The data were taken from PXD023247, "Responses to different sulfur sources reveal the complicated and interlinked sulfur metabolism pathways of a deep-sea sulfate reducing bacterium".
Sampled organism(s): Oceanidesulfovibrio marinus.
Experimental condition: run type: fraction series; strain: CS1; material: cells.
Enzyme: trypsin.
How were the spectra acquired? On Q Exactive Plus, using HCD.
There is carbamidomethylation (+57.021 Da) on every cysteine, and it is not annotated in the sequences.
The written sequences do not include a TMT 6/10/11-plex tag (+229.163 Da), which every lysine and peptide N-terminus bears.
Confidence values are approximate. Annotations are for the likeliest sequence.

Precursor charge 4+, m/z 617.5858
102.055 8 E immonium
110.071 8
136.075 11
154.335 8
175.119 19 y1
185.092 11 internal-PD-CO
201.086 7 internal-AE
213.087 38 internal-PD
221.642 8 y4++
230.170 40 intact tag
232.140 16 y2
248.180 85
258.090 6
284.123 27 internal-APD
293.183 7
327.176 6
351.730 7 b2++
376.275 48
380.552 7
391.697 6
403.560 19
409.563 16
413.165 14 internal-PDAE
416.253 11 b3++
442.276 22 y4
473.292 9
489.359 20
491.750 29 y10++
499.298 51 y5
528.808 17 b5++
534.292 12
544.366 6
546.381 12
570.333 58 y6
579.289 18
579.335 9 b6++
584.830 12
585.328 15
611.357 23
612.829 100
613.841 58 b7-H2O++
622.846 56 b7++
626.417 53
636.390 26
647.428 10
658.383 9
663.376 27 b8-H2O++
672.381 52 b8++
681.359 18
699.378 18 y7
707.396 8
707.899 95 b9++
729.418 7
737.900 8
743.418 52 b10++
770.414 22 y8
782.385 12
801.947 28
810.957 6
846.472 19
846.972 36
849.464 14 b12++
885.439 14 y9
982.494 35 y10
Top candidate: KDEPQTSVAAPDAEAGPLGR (confident)
Modifications: only the fixed ones
Formula: C100[13C]8H177N27[15N]2O36
Precursor mass error: +0.8 ppm
Share of listed intensity explained: 55%
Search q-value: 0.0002
Residues whose order the peaks leave open: K1-D2, P4-Q5, P17-L18